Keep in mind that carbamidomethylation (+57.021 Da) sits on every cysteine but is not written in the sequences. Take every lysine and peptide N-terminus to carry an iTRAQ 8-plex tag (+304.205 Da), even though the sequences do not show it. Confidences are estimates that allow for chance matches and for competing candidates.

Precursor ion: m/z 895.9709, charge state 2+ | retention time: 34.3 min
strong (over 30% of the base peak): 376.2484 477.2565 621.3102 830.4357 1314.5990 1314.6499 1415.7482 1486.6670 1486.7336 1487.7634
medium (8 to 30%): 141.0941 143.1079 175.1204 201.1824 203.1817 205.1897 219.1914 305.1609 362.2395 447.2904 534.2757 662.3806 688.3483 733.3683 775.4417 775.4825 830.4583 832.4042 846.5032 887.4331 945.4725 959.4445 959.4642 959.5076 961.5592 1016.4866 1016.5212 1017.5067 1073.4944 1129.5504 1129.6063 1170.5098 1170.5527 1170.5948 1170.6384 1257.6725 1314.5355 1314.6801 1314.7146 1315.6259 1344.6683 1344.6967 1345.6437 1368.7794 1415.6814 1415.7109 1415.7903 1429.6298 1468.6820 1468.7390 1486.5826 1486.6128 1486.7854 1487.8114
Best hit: AASQLADAAALEAER 99%
Mods: only the fixed ones | Precursor mass error: -11.4 ppm | Intensity explained: 19% | Backbone bonds with an ion: 9 of 14 | Protein: Methylthioribose-1-phosphate isomerase (MRI1, A0ABI8AST3) | Location: 98-112 | Measured neutral mass: 1789.927 Da
Interpreted peaks:
- y1, 175.1204
- y8, 830.4357
- y9, 945.4725
- y10, 1016.4866
- y11, 1129.6063
- y12, 1257.6725
- y13, 1344.6683
- y14, 1415.7109
- b1, 376.2484
- b2, 447.2904
- b4, 662.3806
- b6, 846.5032
- b13, 1487.8114

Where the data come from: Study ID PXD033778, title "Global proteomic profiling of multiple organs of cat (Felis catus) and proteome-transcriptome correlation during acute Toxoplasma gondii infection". organism=Felis catus. Sample details: time: 7 days post-infection. Protease for the digest: trypsin. Instrument for these spectra: TripleTOF 5600.